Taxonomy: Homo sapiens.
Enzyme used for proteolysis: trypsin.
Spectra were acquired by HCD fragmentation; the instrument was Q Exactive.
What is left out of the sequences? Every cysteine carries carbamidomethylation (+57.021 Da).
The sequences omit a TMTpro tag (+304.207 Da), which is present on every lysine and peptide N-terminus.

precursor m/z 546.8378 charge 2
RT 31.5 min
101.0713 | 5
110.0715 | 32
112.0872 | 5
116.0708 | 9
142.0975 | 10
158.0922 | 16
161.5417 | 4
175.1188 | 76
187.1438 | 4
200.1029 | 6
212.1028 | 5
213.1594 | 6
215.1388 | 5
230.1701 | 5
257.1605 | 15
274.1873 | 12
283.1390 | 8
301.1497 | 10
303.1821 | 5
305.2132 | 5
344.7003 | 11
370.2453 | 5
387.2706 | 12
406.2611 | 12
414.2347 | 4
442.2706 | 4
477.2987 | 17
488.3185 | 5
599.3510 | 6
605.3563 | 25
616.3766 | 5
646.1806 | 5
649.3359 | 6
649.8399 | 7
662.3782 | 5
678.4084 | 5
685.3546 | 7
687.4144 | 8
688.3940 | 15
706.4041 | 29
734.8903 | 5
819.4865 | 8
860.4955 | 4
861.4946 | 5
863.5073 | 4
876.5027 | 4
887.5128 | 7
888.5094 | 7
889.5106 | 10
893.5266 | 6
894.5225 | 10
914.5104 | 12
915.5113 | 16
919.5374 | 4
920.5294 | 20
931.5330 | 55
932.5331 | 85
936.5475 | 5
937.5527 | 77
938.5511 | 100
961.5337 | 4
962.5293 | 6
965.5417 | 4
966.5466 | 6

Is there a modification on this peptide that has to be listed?
None.

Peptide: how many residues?
A total of 7 residues.

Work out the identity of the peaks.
{"101.0713": "immonium Q", "112.0872": "immonium R-NH3", "158.0922": "y1-NH3", "175.1188": "y1", "257.1605": "y2-NH3", "274.1873": "y2", "283.1390": "AQT-H2O internal", "301.1497": "AQT internal", "305.2132": "cleaved tag", "370.2453": "y3-NH3", "387.2706": "y3", "406.2611": "b1", "414.2347": "AQTL internal", "477.2987": "b2", "488.3185": "y4", "599.3510": "y5-NH3", "605.3563": "b3", "616.3766": "y5", "678.4084": "a4", "687.4144": "y6", "688.3940": "b4-H2O", "706.4041": "b4", "819.4865": "b5"}

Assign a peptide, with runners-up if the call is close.
TAQTLVR [99%]

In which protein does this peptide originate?
Interleukin enhancer-binding factor 2 (ILF2, Q12905), residues 313 to 319.

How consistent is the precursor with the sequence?
The m/z calculates to 546.8385, so the error is -1.2 ppm.